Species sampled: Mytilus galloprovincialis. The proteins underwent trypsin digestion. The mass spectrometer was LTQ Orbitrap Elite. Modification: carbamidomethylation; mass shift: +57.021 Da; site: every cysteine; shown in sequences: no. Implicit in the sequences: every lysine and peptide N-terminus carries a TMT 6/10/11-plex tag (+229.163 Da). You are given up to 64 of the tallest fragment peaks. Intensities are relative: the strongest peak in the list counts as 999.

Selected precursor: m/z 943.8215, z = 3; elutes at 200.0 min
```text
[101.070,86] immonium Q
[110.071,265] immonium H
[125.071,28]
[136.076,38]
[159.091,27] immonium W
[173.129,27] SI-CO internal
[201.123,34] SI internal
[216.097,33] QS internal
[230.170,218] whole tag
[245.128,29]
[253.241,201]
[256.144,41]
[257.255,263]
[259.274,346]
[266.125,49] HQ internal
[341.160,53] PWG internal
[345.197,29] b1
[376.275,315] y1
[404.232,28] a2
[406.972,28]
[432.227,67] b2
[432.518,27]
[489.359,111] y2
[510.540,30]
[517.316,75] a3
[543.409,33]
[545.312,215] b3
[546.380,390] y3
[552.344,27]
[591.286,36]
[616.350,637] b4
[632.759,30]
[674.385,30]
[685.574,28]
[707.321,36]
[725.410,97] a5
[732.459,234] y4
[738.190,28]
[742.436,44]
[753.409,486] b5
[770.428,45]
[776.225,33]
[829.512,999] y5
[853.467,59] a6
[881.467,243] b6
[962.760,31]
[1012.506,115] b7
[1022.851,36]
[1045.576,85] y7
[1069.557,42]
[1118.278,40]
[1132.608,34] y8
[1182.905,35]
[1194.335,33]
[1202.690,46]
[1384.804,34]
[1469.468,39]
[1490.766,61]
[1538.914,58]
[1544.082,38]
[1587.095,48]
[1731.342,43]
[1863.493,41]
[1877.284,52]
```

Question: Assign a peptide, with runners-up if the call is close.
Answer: DSIAHQMQSILDESTDPWGIK
Estimated confidence: very strong

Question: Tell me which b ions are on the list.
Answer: b1, b2, b3, b4, b5, b6 and b7.

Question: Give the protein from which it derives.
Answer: Band 7 domain-containing protein (MGAL_10B022044, A0A8B6CWV3), residues 153 to 173.

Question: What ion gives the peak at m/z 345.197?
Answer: m/z 345.197 corresponds to b1, i.e. the first residue (D), charge 1+.

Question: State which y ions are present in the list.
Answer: y1, y2, y3, y4, y5, y7 and y8.